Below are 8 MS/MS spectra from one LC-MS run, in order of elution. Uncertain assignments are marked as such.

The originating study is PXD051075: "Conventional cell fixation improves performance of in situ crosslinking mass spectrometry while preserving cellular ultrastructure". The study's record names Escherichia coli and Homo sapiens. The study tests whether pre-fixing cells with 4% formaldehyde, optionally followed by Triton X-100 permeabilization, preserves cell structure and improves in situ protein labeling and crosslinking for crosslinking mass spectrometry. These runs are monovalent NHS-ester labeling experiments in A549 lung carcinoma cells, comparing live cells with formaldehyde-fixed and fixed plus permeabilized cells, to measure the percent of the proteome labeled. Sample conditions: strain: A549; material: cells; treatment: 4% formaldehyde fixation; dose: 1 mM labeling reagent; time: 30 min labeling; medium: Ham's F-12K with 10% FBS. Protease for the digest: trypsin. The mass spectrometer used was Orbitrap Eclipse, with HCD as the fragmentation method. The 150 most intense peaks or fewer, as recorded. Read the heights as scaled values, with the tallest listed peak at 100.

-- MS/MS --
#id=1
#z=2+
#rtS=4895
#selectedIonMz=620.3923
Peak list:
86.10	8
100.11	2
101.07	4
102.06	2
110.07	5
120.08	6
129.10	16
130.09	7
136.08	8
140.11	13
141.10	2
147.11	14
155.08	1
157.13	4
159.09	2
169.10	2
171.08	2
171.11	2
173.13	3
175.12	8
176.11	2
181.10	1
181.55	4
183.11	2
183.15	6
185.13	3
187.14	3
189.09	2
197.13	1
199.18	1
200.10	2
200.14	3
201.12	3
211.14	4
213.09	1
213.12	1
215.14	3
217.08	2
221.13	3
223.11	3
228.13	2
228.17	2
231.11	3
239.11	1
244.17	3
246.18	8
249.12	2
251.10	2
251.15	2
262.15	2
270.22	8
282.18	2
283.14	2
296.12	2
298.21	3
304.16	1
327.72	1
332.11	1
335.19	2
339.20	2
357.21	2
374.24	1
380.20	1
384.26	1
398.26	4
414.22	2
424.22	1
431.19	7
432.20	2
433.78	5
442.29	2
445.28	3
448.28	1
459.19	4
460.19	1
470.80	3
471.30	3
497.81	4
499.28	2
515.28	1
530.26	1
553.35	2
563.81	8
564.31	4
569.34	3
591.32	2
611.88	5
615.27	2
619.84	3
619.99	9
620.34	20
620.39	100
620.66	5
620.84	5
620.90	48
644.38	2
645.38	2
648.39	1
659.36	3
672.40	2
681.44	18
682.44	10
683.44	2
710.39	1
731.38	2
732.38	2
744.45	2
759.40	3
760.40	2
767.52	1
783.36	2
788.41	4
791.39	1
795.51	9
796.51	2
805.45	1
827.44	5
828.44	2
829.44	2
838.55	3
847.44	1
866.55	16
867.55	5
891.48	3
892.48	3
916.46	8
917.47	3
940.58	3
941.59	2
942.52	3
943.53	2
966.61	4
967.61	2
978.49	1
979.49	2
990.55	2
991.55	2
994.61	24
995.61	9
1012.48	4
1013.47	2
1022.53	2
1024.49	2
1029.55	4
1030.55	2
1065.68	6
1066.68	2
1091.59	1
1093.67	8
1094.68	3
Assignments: 86.10 is L/I immonium | 101.07 is Q immonium | 129.10 is y1-H2O | 130.09 is y1-NH3 | 147.11 is y1 | 157.13 is a1 | 228.17 is y2-H2O | 246.18 is y2 | 270.22 is a2 | 298.21 is b2 | 357.21 is y3-NH3 | 374.24 is y3 | 398.26 is b6++ | 433.78 is b7++ | 445.28 is y4 | 497.81 is b8++ | 569.34 is b4 | 611.88 is precursor-NH3++ | 620.39 is precursor++ | 620.90 is precursor++ isotope | 767.52 is a6 | 795.51 is b6 | 796.51 is b6 isotope | 838.55 is a7 | 866.55 is b7 | 867.55 is b7 isotope | 966.61 is a8 | 967.61 is a8 isotope | 994.61 is b8 | 995.61 is b8 isotope | 1065.68 is a9 | 1066.68 is a9 isotope | 1093.67 is b9 | 1094.68 is b9 isotope
ID: K[Propionyl]IRDILAQVK (prob. 90%)
Intensity explained: 49% | Bond coverage: 6 of 9

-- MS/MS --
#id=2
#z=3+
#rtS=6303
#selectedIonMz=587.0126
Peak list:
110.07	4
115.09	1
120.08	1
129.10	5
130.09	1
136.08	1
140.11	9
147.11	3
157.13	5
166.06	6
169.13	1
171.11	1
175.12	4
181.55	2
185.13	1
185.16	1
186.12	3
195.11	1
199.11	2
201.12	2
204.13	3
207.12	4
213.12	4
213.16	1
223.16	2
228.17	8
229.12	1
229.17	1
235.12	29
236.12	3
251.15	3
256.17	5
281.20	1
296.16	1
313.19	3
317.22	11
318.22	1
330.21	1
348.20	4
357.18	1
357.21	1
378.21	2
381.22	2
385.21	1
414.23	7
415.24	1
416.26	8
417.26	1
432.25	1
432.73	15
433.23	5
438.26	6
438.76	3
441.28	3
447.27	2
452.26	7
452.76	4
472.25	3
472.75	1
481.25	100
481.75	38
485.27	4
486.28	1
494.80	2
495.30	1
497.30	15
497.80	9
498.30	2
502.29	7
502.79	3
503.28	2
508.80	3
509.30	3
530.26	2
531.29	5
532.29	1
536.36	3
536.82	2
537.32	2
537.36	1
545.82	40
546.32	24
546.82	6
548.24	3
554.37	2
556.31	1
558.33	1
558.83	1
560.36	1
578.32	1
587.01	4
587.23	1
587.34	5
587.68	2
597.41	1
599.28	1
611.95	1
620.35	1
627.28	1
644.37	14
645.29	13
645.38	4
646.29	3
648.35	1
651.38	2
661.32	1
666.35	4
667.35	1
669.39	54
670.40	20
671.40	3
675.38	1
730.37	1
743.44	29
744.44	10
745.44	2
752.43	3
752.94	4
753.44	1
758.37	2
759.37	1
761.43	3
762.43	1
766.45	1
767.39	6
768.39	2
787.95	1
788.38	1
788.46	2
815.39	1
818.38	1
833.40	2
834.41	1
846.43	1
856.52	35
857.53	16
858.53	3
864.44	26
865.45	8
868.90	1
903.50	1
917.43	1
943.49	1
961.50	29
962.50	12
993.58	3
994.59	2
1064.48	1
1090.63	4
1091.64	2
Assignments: 110.07 is H immonium | 157.13 is a1 | 175.12 is y1 | 185.16 is internal LV-CO | 186.12 is internal GK | 201.12 is internal LD-CO | 207.12 is internal PH-CO | 213.16 is internal LV | 223.16 is internal HL-CO | 228.17 is a2 | 229.12 is internal LD | 229.17 is a2 isotope | 235.12 is internal PH | 236.12 is internal PH isotope | 251.15 is internal HL | 256.17 is b2 | 296.16 is b3-NH3 | 313.19 is b3 | 348.20 is internal PHL | 357.18 is internal LDQ | 357.21 is internal KLD | 414.23 is internal GKLD | 415.24 is internal GKLD isotope | 416.26 is y3 | 417.26 is y3 isotope | 441.28 is b4 | 447.27 is internal PHLV | 452.26 is b8++ | 452.76 is b8++ isotope | 497.30 is y8++ | 497.80 is y8++ isotope | 498.30 is y8++ 2nd isotope | 508.80 is b9++ | 509.30 is b9++ isotope | 531.29 is y4 | 532.29 is y4 isotope | 536.36 is b5-H2O | 536.82 is y9-H2O++ | 537.32 is y9-H2O++ isotope | 537.36 is b5-H2O isotope | 545.82 is y9++ | 546.32 is y9++ isotope | 546.82 is y9++ 2nd isotope | 554.37 is b5 | 558.33 is b10++ | 558.83 is b10++ isotope | 560.36 is internal PHLVL | 587.01 is precursor+++ | 644.37 is y5 | 645.38 is y5 isotope | 651.38 is b6-H2O | 669.39 is b6 | 670.40 is b6 isotope | 671.40 is b6 2nd isotope | 675.38 is internal PHLVLD | 743.44 is y6 | 744.44 is y6 isotope | 745.44 is y6 2nd isotope | 752.43 is y13++ | 752.94 is y13++ isotope | 753.44 is y13++ 2nd isotope | 766.45 is b7 | 787.95 is y14++ | 788.46 is y14++ isotope | 856.52 is y7 | 857.53 is y7 isotope | 858.53 is y7 2nd isotope | 903.50 is b8 | 993.58 is y8 | 994.59 is y8 isotope | 1090.63 is y9 | 1091.64 is y9 isotope
ID: K[Propionyl]AGKLDPHLVLDQLR (prob. 85%)
Intensity explained: 54% | Bond coverage: 13 of 14

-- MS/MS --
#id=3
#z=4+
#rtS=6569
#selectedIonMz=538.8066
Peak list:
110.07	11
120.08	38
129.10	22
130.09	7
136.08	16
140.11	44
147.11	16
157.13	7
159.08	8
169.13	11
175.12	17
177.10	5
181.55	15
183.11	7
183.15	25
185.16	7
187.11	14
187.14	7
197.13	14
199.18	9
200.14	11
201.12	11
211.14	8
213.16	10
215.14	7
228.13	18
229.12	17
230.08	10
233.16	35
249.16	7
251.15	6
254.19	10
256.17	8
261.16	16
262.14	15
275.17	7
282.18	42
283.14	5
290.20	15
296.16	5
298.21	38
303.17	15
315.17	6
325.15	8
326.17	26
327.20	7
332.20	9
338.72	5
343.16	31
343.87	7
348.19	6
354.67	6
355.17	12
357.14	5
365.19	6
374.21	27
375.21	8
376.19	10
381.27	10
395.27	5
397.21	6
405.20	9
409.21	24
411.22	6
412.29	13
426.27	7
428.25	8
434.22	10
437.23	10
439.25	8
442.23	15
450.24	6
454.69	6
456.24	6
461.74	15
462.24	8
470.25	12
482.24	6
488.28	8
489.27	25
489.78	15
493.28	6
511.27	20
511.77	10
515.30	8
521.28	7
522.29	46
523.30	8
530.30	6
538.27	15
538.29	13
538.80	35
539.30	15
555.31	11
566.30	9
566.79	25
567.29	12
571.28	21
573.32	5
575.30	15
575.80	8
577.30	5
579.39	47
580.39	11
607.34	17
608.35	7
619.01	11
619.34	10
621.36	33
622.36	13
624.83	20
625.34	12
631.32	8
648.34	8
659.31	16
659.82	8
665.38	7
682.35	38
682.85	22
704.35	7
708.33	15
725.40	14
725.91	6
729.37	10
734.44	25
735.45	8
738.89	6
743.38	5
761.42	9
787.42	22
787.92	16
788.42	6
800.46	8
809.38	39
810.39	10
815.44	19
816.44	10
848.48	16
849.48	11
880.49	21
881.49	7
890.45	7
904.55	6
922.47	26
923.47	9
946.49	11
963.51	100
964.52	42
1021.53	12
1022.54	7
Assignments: 110.07 is H immonium | 175.12 is y1 | 290.20 is b4++ | 298.21 is b2 | 326.17 is internal PID | 327.20 is internal VQV | 338.72 is b5++ | 343.16 is internal DVQ | 354.67 is y5++ | 395.27 is b3 | 405.20 is y6++ | 434.22 is y3 | 442.23 is internal DVQV | 456.24 is internal IDVQ | 461.74 is y7++ | 462.24 is y7++ isotope | 511.27 is y8++ | 511.77 is y8++ isotope | 538.80 is precursor++++ | 566.30 is y9-H2O++ | 566.79 is y9-NH3++ | 567.29 is y9-NH3++ isotope | 571.28 is y4 | 575.30 is y9++ | 575.80 is y9++ isotope | 579.39 is b4 | 580.39 is b4 isotope | 607.34 is internal PK[Propionyl]PID | 608.35 is internal PK[Propionyl]PID isotope | 619.01 is y15+++ | 619.34 is y15+++ isotope | 624.83 is y10++ | 625.34 is y10++ isotope | 682.35 is y11++ | 682.85 is y11++ isotope | 708.33 is y5 | 738.89 is y12++ | 787.42 is y13++ | 787.92 is y13++ isotope | 788.42 is y13++ 2nd isotope | 809.38 is y6 | 810.39 is y6 isotope | 904.55 is b7 | 922.47 is y7 | 923.47 is y7 isotope | 1021.53 is y8 | 1022.54 is y8 isotope
ID: LK[Propionyl]PK[Propionyl]PIDVQVITHHMQR (prob. 85%)
Intensity explained: 35% | Bond coverage: 14 of 16

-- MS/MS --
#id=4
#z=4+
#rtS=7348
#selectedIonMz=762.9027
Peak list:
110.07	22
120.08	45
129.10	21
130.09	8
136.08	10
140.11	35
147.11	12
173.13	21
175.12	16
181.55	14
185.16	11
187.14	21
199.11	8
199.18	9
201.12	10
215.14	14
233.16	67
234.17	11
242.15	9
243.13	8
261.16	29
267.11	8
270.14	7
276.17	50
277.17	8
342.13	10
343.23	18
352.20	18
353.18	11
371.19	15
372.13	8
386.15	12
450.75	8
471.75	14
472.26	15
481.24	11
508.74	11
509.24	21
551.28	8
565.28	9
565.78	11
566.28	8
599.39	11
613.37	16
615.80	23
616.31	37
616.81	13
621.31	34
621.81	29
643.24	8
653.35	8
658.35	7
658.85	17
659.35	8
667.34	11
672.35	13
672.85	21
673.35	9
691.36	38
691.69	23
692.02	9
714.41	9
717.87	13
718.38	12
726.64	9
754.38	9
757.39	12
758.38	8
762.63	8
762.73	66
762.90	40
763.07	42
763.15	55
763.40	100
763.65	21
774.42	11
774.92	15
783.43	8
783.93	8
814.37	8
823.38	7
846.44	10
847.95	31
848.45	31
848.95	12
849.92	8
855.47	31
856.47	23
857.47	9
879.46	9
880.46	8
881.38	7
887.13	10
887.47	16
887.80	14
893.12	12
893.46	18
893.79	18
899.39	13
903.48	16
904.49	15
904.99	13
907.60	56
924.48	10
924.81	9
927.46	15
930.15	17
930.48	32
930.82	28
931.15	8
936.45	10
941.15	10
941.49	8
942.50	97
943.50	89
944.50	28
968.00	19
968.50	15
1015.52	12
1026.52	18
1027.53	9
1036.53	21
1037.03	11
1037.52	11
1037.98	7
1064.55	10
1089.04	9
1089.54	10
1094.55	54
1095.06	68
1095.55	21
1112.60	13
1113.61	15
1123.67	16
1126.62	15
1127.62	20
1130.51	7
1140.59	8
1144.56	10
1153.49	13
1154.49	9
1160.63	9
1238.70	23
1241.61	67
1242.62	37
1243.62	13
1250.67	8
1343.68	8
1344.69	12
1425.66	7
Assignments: 110.07 is H immonium | 120.08 is F immonium | 129.10 is y1-H2O | 130.09 is y1-NH3 | 147.11 is y1 | 233.16 is a2 | 234.17 is a2 isotope | 261.16 is b2 | 342.13 is internal PED | 343.23 is y3 | 353.18 is internal EGK[Propionyl]-H2O | 371.19 is internal EGK[Propionyl] | 450.75 is y7++ | 599.39 is y5 | 621.31 is y10++ | 621.81 is y10++ isotope | 643.24 is internal PEDWD | 714.41 is y6 | 762.90 is precursor++++ | 763.15 is precursor++++ isotope | 763.40 is precursor++++ 2nd isotope | 763.65 is precursor++++ 3rd isotope | 774.42 is b13-H2O++ | 774.92 is b13-NH3++ | 783.43 is b13++ | 783.93 is b13++ isotope | 847.95 is b14++ | 848.45 is b14++ isotope | 848.95 is b14++ 2nd isotope | 849.92 is y14++ | 887.13 is y22+++ | 887.47 is y22+++ isotope | 887.80 is y22+++ 2nd isotope | 904.49 is b15++ | 904.99 is b15++ isotope | 930.15 is y23+++ | 930.48 is y23+++ isotope | 930.82 is y23+++ 2nd isotope | 931.15 is y23+++ 3rd isotope | 1015.52 is y8 | 1089.04 is y18++ | 1089.54 is y18++ isotope | 1144.56 is y9 | 1241.61 is y10 | 1242.62 is y10 isotope | 1243.62 is y10 2nd isotope | 1344.69 is b22-H2O++
ID: FLEGK[Propionyl]IKPHLMSQELPEDWDKQPVK (prob. 60%); FLEGKIK[Propionyl]PHLMSQELPEDWDKQPVK (prob. 25%)
Positional isomers that this scan does not fully resolve.

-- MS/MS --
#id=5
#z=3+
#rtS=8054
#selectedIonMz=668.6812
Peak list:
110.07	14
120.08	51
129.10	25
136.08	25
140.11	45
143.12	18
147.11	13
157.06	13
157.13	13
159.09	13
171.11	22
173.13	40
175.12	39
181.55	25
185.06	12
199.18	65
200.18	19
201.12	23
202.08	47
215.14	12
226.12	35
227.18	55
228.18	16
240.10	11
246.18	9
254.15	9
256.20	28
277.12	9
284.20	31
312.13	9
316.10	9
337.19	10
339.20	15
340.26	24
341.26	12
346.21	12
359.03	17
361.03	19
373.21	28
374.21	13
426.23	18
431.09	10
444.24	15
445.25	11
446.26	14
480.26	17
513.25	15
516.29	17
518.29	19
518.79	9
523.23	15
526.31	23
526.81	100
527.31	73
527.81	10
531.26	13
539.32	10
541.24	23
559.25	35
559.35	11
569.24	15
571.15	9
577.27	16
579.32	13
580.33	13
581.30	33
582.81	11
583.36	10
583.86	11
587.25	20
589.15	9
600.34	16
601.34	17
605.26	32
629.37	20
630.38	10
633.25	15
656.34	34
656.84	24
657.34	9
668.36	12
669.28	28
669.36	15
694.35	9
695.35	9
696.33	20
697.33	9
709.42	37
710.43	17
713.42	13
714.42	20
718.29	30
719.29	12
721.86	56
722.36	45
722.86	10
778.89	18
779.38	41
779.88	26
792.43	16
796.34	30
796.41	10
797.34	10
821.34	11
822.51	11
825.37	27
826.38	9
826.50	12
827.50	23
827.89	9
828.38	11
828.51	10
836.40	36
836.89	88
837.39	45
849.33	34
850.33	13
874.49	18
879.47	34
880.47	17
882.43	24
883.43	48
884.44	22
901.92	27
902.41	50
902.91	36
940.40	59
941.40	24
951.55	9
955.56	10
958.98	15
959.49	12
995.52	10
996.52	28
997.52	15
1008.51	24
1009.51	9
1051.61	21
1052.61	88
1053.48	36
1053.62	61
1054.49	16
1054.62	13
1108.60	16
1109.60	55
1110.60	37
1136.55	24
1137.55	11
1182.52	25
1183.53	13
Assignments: 120.08 is F immonium | 157.13 is a1 | 175.12 is y1 | 256.20 is a2 | 284.20 is b2 | 346.21 is b7-H2O++ | 480.26 is y4 | 581.30 is y5 | 696.33 is y6 | 697.33 is y6 isotope | 709.42 is b7 | 710.43 is b7 isotope | 822.51 is b8 | 825.37 is y7 | 826.38 is y7 isotope | 940.40 is y8 | 941.40 is y8 isotope | 951.55 is b9 | 1053.48 is y9 | 1054.49 is y9 isotope | 1182.52 is y10 | 1183.53 is y10 isotope
ID: K[Propionyl]VPGVTAIELDEDTGTFR (prob. 85%)
Intensity explained: 16% | Bond coverage: 10 of 17

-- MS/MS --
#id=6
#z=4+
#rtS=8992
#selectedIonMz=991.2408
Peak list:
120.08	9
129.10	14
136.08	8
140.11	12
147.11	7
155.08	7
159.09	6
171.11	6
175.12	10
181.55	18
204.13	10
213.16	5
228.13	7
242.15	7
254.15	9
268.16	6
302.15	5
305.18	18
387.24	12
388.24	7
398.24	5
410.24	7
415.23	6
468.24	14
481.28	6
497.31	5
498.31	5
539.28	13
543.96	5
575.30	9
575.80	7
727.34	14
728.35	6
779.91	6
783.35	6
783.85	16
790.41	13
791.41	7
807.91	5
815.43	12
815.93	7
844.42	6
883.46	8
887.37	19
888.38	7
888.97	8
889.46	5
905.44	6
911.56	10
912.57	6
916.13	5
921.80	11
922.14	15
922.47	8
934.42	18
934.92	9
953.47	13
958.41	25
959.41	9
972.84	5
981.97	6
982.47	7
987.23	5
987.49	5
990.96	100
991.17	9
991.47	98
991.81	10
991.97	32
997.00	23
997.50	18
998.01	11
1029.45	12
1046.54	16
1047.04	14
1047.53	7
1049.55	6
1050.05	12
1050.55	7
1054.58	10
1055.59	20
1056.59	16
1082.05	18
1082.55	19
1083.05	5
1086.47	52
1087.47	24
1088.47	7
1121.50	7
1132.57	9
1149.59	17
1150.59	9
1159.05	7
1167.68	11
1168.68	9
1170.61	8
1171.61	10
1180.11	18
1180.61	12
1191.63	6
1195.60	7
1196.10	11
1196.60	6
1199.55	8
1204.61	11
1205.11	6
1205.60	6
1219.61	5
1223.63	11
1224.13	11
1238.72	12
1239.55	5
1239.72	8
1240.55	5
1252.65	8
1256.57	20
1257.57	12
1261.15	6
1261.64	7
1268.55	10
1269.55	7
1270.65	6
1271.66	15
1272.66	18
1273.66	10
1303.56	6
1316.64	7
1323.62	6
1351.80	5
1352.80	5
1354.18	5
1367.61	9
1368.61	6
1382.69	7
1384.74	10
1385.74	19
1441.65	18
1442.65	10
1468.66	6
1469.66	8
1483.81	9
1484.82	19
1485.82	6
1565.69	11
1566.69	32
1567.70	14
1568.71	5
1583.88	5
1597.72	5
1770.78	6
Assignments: 120.08 is F immonium | 129.10 is y1-H2O | 136.08 is Y immonium | 147.11 is y1 | 171.11 is internal VA | 204.13 is y2 | 228.13 is internal GLG | 242.15 is internal LGA | 305.18 is y3 | 398.24 is b4-H2O | 410.24 is internal PK[Propionyl]Q | 468.24 is y4 | 539.28 is y5 | 543.96 is b15+++ | 575.30 is b11++ | 575.80 is b11++ isotope | 727.34 is y7 | 728.35 is y7 isotope | 779.91 is b14++ | 815.43 is b15++ | 815.93 is b15++ isotope | 887.37 is y8 | 888.38 is y8 isotope | 888.97 is b16++ | 889.46 is b16++ isotope | 921.80 is b27+++ | 922.14 is b27+++ isotope | 922.47 is b27+++ 2nd isotope | 953.47 is b9 | 958.41 is y9 | 959.41 is y9 isotope | 997.00 is b18++ | 997.50 is b18++ isotope | 998.01 is b18++ 2nd isotope | 1029.45 is y10 | 1046.54 is b19++ | 1047.04 is b19++ isotope | 1047.53 is b19++ 2nd isotope | 1082.05 is b20++ | 1082.55 is b20++ isotope | 1083.05 is b20++ 2nd isotope | 1086.47 is y11 | 1087.47 is y11 isotope | 1088.47 is y11 2nd isotope | 1132.57 is b21++ | 1149.59 is b11 | 1150.59 is b11 isotope | 1195.60 is b23-H2O++ | 1196.10 is b23-H2O++ isotope | 1196.60 is b23-H2O++ 2nd isotope | 1199.55 is y12 | 1204.61 is b23++ | 1205.11 is b23++ isotope | 1205.60 is b23++ 2nd isotope | 1239.55 is y13-NH3 | 1240.55 is y13-NH3 isotope | 1256.57 is y13 | 1257.57 is y13 isotope | 1261.15 is b24++ | 1261.64 is b24++ isotope | 1367.61 is y14-NH3 | 1368.61 is y14-NH3 isotope | 1441.65 is y15 | 1442.65 is y15 isotope
ID: KISSDLDGHPVPK[Propionyl]QAFTDVATGSLGQGLGAAC[Carbamidomethyl]GMAYTGK (prob. 85%)
Intensity explained: 42% | Bond coverage: 23 of 38

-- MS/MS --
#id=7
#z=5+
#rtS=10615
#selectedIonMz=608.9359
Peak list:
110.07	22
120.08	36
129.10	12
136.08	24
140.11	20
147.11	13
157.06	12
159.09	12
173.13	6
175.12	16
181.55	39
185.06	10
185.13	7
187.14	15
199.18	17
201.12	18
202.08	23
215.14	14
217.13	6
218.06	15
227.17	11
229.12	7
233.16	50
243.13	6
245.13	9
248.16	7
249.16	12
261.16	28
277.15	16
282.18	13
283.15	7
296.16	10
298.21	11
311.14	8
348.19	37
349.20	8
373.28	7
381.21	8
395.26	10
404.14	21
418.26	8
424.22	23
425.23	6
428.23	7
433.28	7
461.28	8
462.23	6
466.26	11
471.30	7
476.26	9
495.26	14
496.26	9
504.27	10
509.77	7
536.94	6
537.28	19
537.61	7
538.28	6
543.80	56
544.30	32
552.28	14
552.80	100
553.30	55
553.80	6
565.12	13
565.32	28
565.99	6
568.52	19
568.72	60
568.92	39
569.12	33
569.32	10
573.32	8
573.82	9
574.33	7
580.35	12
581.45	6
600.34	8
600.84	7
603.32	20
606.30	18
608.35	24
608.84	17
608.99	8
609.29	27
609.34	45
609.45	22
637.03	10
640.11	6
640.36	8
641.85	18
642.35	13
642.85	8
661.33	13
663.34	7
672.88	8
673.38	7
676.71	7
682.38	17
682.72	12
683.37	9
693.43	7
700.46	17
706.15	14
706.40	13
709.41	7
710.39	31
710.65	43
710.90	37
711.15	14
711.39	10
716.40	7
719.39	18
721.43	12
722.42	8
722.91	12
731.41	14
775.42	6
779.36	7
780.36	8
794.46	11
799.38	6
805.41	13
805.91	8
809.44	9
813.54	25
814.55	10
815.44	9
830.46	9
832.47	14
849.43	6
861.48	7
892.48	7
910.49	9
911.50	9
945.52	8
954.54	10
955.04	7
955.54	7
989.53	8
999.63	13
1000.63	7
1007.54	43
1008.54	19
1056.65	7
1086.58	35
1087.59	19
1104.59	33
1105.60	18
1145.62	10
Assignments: 110.07 is H immonium | 159.09 is W immonium | 175.12 is y1 | 185.06 is b2-NH3 | 202.08 is b2 | 428.23 is y11+++ | 568.52 is y24^5 | 568.72 is y24^5 isotope | 568.92 is y24^5 2nd isotope | 569.12 is y24^5 3rd isotope | 573.32 is y10++ | 573.82 is y10++ isotope | 574.33 is y10++ 2nd isotope | 603.32 is y5 | 641.85 is y11++ | 642.35 is y11++ isotope | 642.85 is y11++ 2nd isotope | 682.38 is y18+++ | 682.72 is y18+++ isotope | 716.40 is b12++ | 731.41 is y6 | 815.44 is y21+++ | 861.48 is y15++ | 945.52 is y8 | 954.54 is y17++ | 955.04 is y17++ isotope | 955.54 is y17++ 2nd isotope | 1145.62 is y10
ID: SNPK[Propionyl]IWNVHSVLNVLHSLVDKSNINR selected as M+1 (prob. 40%)

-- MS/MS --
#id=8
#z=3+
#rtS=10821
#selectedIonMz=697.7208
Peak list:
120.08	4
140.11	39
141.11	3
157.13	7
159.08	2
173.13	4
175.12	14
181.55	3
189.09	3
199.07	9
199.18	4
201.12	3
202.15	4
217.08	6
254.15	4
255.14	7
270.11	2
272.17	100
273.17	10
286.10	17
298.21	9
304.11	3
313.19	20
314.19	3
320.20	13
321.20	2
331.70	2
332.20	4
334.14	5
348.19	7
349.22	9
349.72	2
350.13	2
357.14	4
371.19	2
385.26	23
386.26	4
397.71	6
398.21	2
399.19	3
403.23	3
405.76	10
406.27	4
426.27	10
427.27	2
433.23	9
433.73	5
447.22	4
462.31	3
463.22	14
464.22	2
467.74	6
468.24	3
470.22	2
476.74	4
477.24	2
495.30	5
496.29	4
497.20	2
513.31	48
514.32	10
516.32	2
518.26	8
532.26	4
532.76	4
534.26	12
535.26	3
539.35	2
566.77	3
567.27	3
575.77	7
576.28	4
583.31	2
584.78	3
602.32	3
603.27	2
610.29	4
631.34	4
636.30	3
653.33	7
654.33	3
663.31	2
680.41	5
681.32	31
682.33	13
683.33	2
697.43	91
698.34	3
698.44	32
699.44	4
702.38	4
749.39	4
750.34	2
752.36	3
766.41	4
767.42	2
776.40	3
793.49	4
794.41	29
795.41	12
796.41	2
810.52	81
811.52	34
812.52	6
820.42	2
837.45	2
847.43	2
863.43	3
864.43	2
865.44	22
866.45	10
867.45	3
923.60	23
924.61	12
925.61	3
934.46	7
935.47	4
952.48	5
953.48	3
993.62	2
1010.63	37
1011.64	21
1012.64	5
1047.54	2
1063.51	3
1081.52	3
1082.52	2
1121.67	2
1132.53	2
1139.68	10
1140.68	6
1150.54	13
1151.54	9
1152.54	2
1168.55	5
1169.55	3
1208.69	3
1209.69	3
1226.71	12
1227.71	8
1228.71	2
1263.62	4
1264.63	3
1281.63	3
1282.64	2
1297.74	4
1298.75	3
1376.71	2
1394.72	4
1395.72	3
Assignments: 120.08 is F immonium | 157.13 is a1 | 159.08 is internal AS | 173.13 is internal SL-CO | 175.12 is y1 | 189.09 is internal SE-CO | 199.07 is internal SE-H2O | 201.12 is internal SL | 217.08 is internal SE | 255.14 is y2-NH3 | 272.17 is y2 | 273.17 is y2 isotope | 286.10 is internal SES-H2O | 298.21 is internal IK[Propionyl] | 304.11 is internal SES | 313.19 is internal K[Propionyl]Q | 314.19 is internal K[Propionyl]Q isotope | 320.20 is a2 | 321.20 is a2 isotope | 332.20 is internal AFL | 334.14 is internal DAF | 348.19 is b2 | 349.22 is y5++ | 349.72 is y5++ isotope | 350.13 is internal YDA | 385.26 is y3 | 386.26 is y3 isotope | 397.71 is b6++ | 398.21 is b6++ isotope | 403.23 is internal AFLA | 405.76 is y6++ | 406.27 is y6++ isotope | 426.27 is internal IK[Propionyl]Q | 427.27 is internal IK[Propionyl]Q isotope | 433.23 is b7++ | 433.73 is b7++ isotope | 447.22 is internal DAFL | 462.31 is y7++ | 463.22 is b3 | 464.22 is b3 isotope | 467.74 is b8-H2O++ | 468.24 is b8-H2O++ isotope | 476.74 is b8++ | 477.24 is b8++ isotope | 495.30 is y4-H2O | 496.29 is y4-NH3 | 497.20 is internal YDAF | 513.31 is y4 | 514.32 is y4 isotope | 532.26 is b9-H2O++ | 532.76 is b9-H2O++ isotope | 534.26 is b4 | 535.26 is b4 isotope | 539.35 is internal LIK[Propionyl]Q | 575.77 is b10-H2O++ | 576.28 is b10-H2O++ isotope | 584.78 is b10++ | 653.33 is a5 | 654.33 is a5 isotope | 663.31 is b5-H2O | 680.41 is y5-NH3 | 681.32 is b5 | 682.33 is b5 isotope | 683.33 is b5 2nd isotope | 766.41 is a6 | 767.42 is a6 isotope | 776.40 is b6-H2O | 793.49 is y6-NH3 | 794.41 is b6 | 795.41 is b6 isotope | 796.41 is b6 2nd isotope | 810.52 is y6 | 811.52 is y6 isotope | 812.52 is y6 2nd isotope | 837.45 is a7 | 847.43 is b7-H2O | 865.44 is b7 | 866.45 is b7 isotope | 867.45 is b7 2nd isotope | 923.60 is y7 | 924.61 is y7 isotope | 925.61 is y7 2nd isotope | 934.46 is b8-H2O | 935.47 is b8-H2O isotope | 952.48 is b8 | 953.48 is b8 isotope | 993.62 is y8-NH3 | 1010.63 is y8 | 1011.64 is y8 isotope | 1012.64 is y8 2nd isotope | 1063.51 is b9-H2O | 1081.52 is b9 | 1082.52 is b9 isotope | 1121.67 is y9-H2O | 1139.68 is y9 | 1140.68 is y9 isotope | 1150.54 is b10-H2O | 1151.54 is b10-H2O isotope | 1152.54 is b10-H2O 2nd isotope | 1168.55 is b10 | 1169.55 is b10 isotope | 1208.69 is y10-H2O | 1209.69 is y10-H2O isotope | 1226.71 is y10 | 1227.71 is y10 isotope | 1228.71 is y10 2nd isotope | 1263.62 is b11-H2O | 1264.63 is b11-H2O isotope | 1281.63 is b11 | 1282.64 is b11 isotope | 1297.74 is y11 | 1298.75 is y11 isotope | 1376.71 is b12-H2O | 1394.72 is b12 | 1395.72 is b12 isotope
ID: [Propionyl]-KYDAFLASESLIK[Propionyl]QIPR (prob. 75%); K[Propionyl]YDAFLASESLIK[Propionyl]QIPR (prob. 5%)
Positional isomers that this scan does not fully resolve.